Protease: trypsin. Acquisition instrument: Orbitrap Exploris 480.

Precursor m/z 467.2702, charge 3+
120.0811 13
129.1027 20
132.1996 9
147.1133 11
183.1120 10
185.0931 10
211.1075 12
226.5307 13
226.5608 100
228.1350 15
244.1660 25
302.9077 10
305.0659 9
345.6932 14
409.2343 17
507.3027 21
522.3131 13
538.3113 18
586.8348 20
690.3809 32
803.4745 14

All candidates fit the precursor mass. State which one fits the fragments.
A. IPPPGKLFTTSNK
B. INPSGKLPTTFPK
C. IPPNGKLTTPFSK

Chosen: B (INPSGKLPTTFPK). b and y ions matched: 1 for A, 8 for B and 1 for C.

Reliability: high, 99%
Ion assignments: immonium F 120.0811, y(1)-18 129.1027, y(1) 147.1133, int. PS 185.0931, b(2)-17 211.1075, b(2) 228.1350, y(2) 244.1660, y(6)^2 345.6932, y(10)^2 538.3113, y(11)^2 586.8348, y(6) 690.3809, y(7) 803.4745